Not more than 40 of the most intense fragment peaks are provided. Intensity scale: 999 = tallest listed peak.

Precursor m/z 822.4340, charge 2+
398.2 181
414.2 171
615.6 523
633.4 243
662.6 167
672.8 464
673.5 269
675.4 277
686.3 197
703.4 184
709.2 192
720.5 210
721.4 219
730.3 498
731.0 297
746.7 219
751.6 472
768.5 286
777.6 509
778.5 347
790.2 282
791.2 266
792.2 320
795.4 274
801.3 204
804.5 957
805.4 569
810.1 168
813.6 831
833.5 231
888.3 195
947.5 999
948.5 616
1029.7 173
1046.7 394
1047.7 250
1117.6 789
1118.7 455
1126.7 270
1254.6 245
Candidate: AIDNLAVNLSNEN(deam)KK, likely or AIDNLAVNLSN(deam)ENKK, unlikely
Positional isomers that this scan does not fully resolve.
Neutral mass: 1642.853 Da
What each peak is for the first candidate:
| m/z | ion |
|---|---|
| 947.5 | y8 |
| 813.6 | prec-18^2 |
| 1117.6 | y10 |
| 948.5 | y8 13C |
| 730.3 | y13^2 |
| 672.8 | y12^2 |
| 1118.7 | y10 13C |
| 1046.7 | y9 |
| 1047.7 | y9 13C |
| 1254.6 | b12 |
| 633.4 | y5 |
| 833.5 | y7 |
| 720.5 | y6 |
| 703.4 | y6-17 |
| 414.2 | b4 |

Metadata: Sample conditions: organism: Bacillus subtilis; strain: 168 trp+; material: cells; extract: Arg-C digest; method: LTQ Orbitrap Elite, CID. MS2 fragmentation method: CID. Expect fragment mass errors of up to 0.5 m/z.